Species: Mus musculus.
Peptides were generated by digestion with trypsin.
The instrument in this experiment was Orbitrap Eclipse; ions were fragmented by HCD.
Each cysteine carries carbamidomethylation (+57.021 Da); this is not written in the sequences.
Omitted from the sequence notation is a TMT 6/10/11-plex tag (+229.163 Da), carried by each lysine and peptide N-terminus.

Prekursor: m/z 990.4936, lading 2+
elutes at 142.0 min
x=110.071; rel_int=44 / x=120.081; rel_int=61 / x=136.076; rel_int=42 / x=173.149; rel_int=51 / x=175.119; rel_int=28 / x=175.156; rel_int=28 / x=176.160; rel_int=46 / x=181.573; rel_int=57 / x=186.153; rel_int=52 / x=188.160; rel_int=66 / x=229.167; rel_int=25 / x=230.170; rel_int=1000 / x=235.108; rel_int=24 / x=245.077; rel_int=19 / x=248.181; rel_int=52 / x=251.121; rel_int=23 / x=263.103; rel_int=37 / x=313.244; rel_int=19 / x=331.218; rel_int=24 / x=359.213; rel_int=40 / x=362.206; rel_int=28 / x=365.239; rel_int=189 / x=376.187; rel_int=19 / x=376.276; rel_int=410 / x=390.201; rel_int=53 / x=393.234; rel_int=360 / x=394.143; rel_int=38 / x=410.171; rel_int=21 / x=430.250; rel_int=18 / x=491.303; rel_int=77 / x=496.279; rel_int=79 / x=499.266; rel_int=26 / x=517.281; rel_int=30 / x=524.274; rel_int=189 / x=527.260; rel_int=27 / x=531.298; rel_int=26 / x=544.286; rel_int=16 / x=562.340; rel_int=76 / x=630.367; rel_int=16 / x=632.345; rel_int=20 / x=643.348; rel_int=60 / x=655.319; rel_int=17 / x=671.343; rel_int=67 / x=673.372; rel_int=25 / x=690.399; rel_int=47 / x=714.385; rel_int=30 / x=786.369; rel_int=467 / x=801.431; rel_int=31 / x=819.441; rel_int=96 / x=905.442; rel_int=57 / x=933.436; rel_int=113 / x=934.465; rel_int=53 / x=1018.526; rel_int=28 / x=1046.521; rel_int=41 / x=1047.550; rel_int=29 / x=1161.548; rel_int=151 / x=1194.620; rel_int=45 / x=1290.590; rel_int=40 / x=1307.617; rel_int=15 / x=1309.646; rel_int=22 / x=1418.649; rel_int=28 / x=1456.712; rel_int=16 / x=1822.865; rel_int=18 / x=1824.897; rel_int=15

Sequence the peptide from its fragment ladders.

Taking the precursor at m/z 990.4936 with its charge of 2+, we get a neutral mass of 1978.973 Da.

From the C-terminus, the y series, with water plus one proton (19.018) as its origin:
y1 376.276: +357.258 = K(+229.16)
y2 491.303: +115.027 = D
y3 562.340: +71.037 = A
y4 690.399: +128.059 = Q
y5 819.441: +129.042 = E
y6 934.465: +115.024 = D
y7 1047.550: +113.085 = L/I
y8 1194.620: +147.070 = F
y9 1309.646: +115.026 = D
y10 1456.712: +147.066 = F
Delta (MH+ - last y): 523.27 = possibly F + M(+15.99), or M + Y, after taking off the terminal +229.16 (order not shown)

b ions read from the N-terminal end; the starting point is a proton (1.007):
b1 393.234: +392.227 = Y with the terminal +229.16
b2 524.274: +131.040 = M
b3 671.343: +147.069 = F
b4 786.369: +115.026 = D
b5 933.436: +147.067 = F
b6 1046.521: +113.085 = L/I
b7 1161.548: +115.027 = D
b8 1290.590: +129.042 = E
b9 1418.649: +128.059 = Q
From: last b ion; to: whole peptide (MH+ - H2O); difference: 543.32 = possibly K(+229.16) + W (order not shown)

The match is the peptide YMFDFLDEQADK. Its calculated mass is 1978.975 Da. Note that the steps do not separate L from I.

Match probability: 99%
Fragment annotation: 120.081 is immonium F | 136.076 is immonium Y | 230.170 is intact tag | 235.108 is int. FD-CO | 245.077 is int. DE | 263.103 is int. FD | 365.239 is a1 | 376.187 is int. DFL | 376.276 is y1 | 393.234 is b1 | 394.143 is int. MFD | 410.171 is int. FDF | 491.303 is y2 | 496.279 is a2 | 524.274 is b2 | 562.340 is y3 | 643.348 is a3 | 671.343 is b3 | 673.372 is y4-NH3 | 690.399 is y4 | 786.369 is b4 | 801.431 is y5-H2O | 819.441 is y5 | 905.442 is a5 | 933.436 is b5 | 934.465 is y6 | 1018.526 is a6 | 1046.521 is b6 | 1047.550 is y7 | 1161.548 is b7 | 1194.620 is y8 | 1290.590 is b8 | 1309.646 is y9 | 1418.649 is b9 | 1456.712 is y10